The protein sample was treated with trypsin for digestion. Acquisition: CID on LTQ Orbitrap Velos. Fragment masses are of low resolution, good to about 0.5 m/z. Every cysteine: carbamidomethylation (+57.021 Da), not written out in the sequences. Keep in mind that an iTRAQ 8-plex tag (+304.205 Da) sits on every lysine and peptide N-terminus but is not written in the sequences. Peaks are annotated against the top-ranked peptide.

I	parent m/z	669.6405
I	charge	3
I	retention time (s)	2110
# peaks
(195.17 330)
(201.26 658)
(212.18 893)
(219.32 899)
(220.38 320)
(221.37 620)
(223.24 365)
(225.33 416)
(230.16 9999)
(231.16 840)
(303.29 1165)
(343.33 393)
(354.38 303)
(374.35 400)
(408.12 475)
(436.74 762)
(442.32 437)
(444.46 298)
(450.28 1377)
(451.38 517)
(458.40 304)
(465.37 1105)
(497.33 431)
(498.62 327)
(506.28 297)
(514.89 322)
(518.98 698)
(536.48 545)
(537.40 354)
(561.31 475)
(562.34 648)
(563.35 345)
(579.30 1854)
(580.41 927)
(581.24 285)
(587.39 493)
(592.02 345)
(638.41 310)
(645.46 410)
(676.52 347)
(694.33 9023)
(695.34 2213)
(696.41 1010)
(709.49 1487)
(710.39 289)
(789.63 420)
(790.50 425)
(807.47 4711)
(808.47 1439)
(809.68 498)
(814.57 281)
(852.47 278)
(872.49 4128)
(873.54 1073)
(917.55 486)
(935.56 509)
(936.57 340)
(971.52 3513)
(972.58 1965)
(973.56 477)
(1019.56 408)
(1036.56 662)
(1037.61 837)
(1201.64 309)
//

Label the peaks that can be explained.
303.29 -> y2, 450.28 -> y3, 579.30 -> y4, 694.33 -> y5, 807.47 -> y6, 935.56 -> y7, 1036.56 -> y8, 518.98 -> y8++, 465.37 -> b1, 709.49 -> b3, 872.49 -> b4, 971.52 -> b5, 561.31 -> y4-H2O, 1019.56 -> y8-NH3, 451.38 -> y3 M+1, 695.34 -> y5 M+1, 710.39 -> b3 M+1, 808.47 -> y6 M+1, 873.54 -> b4 M+1, 936.57 -> y7 M+1, 972.58 -> b5 M+1

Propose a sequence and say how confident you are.
CDEYVTQLDEM[+15.9949]QR
Assignment confidence: very strong

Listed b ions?
b1, b3, b4 and b5.

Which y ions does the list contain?
y2, y3, y4, y5, y6, y7 and y8.